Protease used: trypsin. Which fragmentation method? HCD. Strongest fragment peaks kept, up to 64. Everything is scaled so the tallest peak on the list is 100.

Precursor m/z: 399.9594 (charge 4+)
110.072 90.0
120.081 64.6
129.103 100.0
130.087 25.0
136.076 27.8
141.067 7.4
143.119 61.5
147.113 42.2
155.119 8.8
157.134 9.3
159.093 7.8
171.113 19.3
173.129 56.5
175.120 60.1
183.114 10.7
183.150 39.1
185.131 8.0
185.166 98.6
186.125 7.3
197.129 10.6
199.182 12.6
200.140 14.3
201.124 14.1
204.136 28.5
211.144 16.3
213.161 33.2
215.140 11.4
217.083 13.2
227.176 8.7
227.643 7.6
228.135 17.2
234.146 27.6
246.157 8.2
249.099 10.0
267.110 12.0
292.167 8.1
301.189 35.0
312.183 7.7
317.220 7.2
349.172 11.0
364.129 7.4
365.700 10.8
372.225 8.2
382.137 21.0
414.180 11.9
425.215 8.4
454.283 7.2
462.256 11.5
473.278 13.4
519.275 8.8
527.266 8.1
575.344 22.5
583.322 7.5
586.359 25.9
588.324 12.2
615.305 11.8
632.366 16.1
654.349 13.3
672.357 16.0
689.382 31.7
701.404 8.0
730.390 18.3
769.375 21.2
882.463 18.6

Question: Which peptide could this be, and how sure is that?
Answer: DEHFKPLFEHIGK 0.99

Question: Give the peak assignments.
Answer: 147.11: y1, 204.14: y2, 317.22: y3, 454.28: y4, 227.64: y4 2+, 583.32: y5, 292.17: y5 2+, 730.39: y6, 365.70: y6 2+, 382.14: b3, 129.10: y1-H2O, 130.09: y1-NH3, 186.13: y2-H2O, 462.26: y8-NH3 2+, 364.13: b3-H2O, 425.22: b7-H2O 2+, 217.08: a2, 414.18: internal EHF, 527.27: internal LFEH, 110.07: imm H, 120.08: imm F

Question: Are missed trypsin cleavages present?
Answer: No.